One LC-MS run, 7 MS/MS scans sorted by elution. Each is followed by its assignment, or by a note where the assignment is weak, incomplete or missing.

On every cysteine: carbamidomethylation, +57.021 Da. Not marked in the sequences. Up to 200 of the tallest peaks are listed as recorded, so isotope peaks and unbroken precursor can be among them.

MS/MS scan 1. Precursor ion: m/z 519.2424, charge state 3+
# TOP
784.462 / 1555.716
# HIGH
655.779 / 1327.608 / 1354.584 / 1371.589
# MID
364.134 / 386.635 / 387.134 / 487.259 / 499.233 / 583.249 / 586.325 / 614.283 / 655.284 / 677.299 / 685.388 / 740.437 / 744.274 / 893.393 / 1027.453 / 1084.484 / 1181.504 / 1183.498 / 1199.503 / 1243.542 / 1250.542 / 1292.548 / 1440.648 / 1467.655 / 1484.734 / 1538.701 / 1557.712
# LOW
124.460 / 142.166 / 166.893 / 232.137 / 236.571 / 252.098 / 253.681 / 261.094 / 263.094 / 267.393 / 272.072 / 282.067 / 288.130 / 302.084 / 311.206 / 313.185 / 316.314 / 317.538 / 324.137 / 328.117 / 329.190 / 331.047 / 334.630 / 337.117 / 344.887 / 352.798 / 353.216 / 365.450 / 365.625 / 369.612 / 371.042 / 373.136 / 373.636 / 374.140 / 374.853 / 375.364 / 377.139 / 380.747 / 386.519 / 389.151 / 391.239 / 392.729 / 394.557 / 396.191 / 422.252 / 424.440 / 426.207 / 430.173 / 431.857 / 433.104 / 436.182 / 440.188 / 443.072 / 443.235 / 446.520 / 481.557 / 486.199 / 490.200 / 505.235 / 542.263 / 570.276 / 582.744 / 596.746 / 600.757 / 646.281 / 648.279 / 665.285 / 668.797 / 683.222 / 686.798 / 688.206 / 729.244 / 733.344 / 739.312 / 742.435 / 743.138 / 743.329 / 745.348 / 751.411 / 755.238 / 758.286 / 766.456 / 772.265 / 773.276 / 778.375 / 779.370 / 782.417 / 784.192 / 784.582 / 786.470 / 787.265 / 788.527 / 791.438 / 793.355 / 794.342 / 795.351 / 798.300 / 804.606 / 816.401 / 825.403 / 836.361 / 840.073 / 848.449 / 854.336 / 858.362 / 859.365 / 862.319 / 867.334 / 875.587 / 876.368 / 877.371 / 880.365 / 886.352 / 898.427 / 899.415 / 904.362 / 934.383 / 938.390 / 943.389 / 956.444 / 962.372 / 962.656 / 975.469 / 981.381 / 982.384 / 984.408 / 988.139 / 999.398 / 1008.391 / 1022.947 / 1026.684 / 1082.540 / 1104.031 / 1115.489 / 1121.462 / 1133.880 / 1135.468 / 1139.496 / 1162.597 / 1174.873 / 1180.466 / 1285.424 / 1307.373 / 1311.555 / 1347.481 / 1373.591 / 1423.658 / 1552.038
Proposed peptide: no confident match
Observed mass: 1554.705 Da

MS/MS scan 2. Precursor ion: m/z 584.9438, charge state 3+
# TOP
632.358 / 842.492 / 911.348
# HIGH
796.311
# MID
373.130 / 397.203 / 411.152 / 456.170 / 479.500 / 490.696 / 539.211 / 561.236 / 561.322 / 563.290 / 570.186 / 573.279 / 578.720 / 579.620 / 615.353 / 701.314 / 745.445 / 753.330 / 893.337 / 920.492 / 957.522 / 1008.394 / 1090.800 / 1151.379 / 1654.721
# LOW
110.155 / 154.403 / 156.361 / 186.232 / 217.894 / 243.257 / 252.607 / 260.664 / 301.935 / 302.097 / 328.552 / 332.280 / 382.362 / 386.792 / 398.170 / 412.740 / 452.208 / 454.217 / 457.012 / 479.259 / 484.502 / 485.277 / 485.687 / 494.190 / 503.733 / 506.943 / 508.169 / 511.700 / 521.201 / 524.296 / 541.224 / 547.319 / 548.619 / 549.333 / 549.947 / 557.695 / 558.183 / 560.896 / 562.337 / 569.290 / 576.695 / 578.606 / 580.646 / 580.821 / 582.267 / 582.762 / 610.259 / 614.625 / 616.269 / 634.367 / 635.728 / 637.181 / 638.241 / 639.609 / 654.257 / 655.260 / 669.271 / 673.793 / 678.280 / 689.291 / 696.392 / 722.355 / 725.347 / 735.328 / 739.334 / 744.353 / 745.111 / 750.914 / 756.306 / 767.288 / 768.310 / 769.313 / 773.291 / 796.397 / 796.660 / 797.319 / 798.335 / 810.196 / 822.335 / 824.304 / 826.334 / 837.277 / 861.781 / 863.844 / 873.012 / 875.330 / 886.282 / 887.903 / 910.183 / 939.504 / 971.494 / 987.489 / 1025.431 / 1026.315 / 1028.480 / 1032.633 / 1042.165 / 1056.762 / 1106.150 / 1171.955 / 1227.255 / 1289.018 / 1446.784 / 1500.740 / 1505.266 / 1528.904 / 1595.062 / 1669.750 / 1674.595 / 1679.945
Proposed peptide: SGEHAGAGEDPLATALEK
How sure: high
Observed mass: 1751.810 Da
Peak assignments: 561.322: y5+, 632.358: y6+, 745.445: y7+, 842.492: y8+, 957.522: y9+, 479.259: y9++, 411.152: b4+, 539.211: b6+, 610.259: b7+, 796.311: b9+, 911.348: b10+, 456.170: b10++, 1008.394: b11+, 561.236: b12++, 739.334: b16++, 412.740: y8-H2O++, 939.504: y9-H2O+, 563.290: y11-H2O++, 796.397: y16-NH3++, 521.201: b6-H2O+, 893.337: b10-H2O+, 673.793: b15-H2O++, 302.097: GED internal, 373.130: AGED internal, 397.203: DPLA internal, 797.319: b9+ M+1

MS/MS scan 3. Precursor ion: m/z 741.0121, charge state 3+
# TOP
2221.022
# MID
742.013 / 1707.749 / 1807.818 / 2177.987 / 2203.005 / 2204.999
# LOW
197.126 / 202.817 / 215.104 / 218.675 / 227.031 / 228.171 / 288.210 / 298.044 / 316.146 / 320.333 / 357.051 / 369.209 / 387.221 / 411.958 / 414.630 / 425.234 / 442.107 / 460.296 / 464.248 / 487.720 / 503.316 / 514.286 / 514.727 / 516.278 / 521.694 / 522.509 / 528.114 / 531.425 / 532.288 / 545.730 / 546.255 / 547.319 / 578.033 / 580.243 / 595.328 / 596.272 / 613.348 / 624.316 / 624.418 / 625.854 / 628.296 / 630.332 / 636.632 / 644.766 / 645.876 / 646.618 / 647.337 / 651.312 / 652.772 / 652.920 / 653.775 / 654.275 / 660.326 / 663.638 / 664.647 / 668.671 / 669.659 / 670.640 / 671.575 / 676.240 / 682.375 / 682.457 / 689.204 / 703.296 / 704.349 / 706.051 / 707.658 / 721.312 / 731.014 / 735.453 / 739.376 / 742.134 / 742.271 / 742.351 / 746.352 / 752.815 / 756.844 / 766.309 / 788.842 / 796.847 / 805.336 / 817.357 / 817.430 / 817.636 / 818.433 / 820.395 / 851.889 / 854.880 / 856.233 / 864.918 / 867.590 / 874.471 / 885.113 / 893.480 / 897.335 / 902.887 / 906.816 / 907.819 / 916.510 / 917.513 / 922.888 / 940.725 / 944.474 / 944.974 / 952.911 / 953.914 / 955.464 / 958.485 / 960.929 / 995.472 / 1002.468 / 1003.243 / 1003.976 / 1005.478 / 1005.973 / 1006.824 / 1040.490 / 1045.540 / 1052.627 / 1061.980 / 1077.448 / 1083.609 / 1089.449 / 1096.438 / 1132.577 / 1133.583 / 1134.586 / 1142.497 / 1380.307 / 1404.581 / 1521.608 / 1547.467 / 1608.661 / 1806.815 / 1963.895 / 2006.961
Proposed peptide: VDTVVVSAQHSEVIGTEELR with an iron(III) ion in place of three protons (+52.911 Da) (unlocalised)
How sure: low
Observed mass: 2220.014 Da
Peak assignments: 647.337: y5+, 704.349: y6+, 817.430: y7+, 916.510: y8+, 1608.661: y14+, 1707.749: y15+, 1806.815: y16+, 2006.961: y18+, 1003.976: y18++, 215.104: b2+, 316.146: b3+, 514.286: b5+, 613.348: b6+, 1404.581: b13+, 902.887: b17++, 652.772: y11-H2O++, 752.815: y13-NH3++, 995.472: y18-NH3++, 682.375: b7-H2O+, 2221.022: parent+, 818.433: y7+ M+1, 917.513: y8+ M+1

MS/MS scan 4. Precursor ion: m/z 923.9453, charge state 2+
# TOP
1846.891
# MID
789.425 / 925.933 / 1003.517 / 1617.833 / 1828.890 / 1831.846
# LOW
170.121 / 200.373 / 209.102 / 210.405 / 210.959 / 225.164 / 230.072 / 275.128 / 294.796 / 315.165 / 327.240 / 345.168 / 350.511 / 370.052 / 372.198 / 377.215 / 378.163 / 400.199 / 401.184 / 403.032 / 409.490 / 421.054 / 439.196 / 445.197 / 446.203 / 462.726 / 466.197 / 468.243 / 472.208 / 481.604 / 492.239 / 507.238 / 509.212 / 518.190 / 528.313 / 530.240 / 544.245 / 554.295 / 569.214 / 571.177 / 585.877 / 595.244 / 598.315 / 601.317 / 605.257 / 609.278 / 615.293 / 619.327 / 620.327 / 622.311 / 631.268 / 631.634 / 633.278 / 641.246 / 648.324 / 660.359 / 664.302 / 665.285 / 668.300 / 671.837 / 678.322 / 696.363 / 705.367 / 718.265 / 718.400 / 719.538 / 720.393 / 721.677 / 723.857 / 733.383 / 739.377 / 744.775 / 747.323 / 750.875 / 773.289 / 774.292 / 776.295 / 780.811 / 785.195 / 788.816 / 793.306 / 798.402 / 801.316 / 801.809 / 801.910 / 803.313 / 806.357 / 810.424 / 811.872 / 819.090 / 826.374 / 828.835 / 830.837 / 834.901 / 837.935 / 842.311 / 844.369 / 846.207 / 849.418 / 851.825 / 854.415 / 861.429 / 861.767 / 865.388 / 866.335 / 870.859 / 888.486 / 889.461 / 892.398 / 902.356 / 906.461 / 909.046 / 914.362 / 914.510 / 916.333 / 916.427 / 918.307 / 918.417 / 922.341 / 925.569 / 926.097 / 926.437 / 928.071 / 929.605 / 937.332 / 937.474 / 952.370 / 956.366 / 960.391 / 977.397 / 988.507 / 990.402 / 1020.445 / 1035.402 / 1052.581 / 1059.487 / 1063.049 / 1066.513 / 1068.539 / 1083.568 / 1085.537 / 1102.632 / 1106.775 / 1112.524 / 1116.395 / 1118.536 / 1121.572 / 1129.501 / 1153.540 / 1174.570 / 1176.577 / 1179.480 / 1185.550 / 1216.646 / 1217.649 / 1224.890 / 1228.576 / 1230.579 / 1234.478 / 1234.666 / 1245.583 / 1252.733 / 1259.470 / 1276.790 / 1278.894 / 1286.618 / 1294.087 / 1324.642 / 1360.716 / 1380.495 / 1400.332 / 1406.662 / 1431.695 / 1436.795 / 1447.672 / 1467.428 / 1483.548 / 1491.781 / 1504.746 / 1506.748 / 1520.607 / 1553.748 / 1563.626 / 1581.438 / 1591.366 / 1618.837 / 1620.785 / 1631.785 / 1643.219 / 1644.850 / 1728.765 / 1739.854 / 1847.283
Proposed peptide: NDLGSGSNVDVAVITEEK
How sure: high
Observed mass: 1845.876 Da
Peak assignments: 619.327: y5+, 718.400: y6+, 789.425: y7+, 888.486: y8+, 1003.517: y9+, 1216.646: y11+, 1360.716: y13+, 1504.746: y15+, 1617.833: y16+, 230.072: b2+, 631.268: b7+, 844.369: b9+, 1129.501: b12+, 1228.576: b13+, 601.317: y5-H2O+, 1286.618: y12-NH3+, 671.837: y13-H2O++, 826.374: b9-H2O+, 1324.642: b14-NH3+, 1553.748: b16-H2O+, 315.165: a3+, 1846.891: parent+, 620.327: y5+ M+1, 1217.649: y11+ M+1, 1618.837: y16+ M+1

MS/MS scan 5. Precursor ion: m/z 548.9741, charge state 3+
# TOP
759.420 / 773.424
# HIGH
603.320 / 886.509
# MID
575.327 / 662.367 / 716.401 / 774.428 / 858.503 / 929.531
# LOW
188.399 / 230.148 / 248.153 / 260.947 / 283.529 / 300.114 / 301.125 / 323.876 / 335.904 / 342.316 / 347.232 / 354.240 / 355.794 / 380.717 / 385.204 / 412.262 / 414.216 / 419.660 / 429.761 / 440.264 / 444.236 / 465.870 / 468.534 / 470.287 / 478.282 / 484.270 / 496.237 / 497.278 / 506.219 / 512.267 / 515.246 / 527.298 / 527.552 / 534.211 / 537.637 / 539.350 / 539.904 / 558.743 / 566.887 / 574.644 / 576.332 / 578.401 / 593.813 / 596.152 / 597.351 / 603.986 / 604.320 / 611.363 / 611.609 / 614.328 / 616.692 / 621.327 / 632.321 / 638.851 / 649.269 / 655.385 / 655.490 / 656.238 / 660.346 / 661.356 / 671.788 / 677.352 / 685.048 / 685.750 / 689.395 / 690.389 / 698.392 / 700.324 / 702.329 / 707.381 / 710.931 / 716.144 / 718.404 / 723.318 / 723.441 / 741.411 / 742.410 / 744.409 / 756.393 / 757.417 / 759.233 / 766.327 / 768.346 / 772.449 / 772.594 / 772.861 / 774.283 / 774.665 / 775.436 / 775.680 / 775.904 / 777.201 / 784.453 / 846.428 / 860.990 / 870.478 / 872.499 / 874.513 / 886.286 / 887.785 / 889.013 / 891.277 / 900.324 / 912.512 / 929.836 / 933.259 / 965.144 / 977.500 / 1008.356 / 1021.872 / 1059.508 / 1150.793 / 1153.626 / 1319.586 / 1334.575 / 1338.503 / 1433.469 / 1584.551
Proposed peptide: SRPVYIGLPSDLVTK
How sure: high
Observed mass: 1643.900 Da
Peak assignments: 662.367: y6+, 759.420: y7+, 872.499: y8+, 929.531: y9+, 603.320: b5+, 716.401: b6+, 773.424: b7+, 886.509: b8+, 230.148: y2-H2O+, 741.411: y7-H2O+, 698.392: b6-H2O+, 756.393: b7-NH3+, 690.389: b13-H2O++, 575.327: a5+, 300.114: PSD internal, 512.267: PSDLV internal, 576.332: a5+ M+1, 604.320: b5+ M+1, 774.428: b7+ M+1, 775.436: b7+ M+2

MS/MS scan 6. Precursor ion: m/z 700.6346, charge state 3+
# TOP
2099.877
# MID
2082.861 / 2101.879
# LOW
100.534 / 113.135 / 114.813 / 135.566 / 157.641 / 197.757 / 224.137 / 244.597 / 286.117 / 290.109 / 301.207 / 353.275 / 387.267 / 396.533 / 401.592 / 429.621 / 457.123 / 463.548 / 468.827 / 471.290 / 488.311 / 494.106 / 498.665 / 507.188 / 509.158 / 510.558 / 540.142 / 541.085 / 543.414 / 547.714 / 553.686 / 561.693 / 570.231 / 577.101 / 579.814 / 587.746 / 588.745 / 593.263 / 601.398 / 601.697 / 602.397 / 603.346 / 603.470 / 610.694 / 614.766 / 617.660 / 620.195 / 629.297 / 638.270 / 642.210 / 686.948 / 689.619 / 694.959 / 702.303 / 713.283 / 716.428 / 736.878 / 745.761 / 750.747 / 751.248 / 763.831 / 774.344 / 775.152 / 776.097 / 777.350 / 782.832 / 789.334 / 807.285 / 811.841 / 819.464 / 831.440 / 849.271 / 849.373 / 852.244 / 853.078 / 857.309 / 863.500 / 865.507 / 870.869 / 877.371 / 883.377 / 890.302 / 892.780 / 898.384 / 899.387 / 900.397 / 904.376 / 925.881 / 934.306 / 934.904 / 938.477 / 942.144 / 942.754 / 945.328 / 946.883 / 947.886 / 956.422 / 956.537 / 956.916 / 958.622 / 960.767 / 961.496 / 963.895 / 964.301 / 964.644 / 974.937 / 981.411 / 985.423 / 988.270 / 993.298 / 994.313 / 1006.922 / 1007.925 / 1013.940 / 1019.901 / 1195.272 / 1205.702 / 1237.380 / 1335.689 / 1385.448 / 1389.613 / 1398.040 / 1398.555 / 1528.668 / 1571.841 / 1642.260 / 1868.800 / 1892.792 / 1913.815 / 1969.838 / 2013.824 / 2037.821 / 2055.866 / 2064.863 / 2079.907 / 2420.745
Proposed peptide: STNGDTHLGGEDFDITLVR with an iron(III) ion in place of three protons (+52.911 Da) (unlocalised)
How sure: low
Observed mass: 2098.882 Da
Peak assignments: 387.267: y3+, 488.311: y4+, 601.398: y5+, 301.207: y5++, 716.428: y6+, 863.500: y7+, 870.869: y15++, 956.422: y17++, 1006.922: y18++, 713.283: b7+, 883.377: b9+, 561.693: b11++, 1237.380: b12+, 857.309: b16++, 471.290: y4-NH3+, 961.496: y8-NH3+, 610.694: b12-NH3++, 694.959: parent-NH3+++, 2099.877: parent+, 602.397: y5+ M+1

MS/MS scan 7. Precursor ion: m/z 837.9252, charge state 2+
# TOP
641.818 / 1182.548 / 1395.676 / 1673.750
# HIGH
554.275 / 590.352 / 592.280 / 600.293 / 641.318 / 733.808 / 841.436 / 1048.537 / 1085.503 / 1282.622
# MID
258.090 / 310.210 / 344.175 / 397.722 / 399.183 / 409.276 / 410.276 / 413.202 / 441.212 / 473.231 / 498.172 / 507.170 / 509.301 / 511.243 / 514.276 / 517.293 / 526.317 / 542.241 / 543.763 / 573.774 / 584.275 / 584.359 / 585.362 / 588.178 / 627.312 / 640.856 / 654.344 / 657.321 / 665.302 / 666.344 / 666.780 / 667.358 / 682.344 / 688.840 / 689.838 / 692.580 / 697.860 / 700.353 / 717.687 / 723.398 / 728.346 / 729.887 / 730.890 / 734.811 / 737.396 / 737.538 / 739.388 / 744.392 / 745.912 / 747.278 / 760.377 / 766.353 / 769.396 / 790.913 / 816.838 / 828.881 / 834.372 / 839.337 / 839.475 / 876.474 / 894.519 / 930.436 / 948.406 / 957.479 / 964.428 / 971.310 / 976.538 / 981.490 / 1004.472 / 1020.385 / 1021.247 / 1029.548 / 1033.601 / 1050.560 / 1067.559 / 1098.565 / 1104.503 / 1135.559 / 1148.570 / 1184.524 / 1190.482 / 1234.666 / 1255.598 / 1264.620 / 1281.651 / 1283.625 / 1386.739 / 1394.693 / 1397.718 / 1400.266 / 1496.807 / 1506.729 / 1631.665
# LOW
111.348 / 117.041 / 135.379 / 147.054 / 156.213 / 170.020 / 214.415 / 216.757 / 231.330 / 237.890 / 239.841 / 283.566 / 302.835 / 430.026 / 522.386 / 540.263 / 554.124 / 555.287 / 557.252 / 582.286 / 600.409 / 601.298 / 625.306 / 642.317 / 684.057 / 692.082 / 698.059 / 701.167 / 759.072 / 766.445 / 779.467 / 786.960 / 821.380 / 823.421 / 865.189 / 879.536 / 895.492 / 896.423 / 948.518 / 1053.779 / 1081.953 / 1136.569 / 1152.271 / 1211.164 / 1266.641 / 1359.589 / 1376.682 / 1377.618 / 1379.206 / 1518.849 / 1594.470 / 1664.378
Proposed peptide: AAGAETVQIDEPVLVY
How sure: moderate
Observed mass: 1673.836 Da
Peak assignments: 590.352: y5+, 600.293: b7+, 728.346: b8+, 841.436: b9+, 1085.503: b11+, 1182.548: b12+, 1281.651: b13+, 1394.693: b14+, 1386.739: y12-H2O+, 582.286: b7-H2O+, 823.421: b9-H2O+, 1264.620: b13-NH3+, 1376.682: b14-H2O+, 700.353: a8+, 601.298: b7+ M+1

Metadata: The sample derives from Periconia digitata. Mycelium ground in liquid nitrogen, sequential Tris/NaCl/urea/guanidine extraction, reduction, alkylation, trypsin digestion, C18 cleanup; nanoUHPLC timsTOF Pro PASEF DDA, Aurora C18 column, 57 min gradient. Recorded for this sample: strain: Y3 (CNCM I-4278); material: mycelium. Digested with trypsin. Note that the instrument was timsTOF Pro.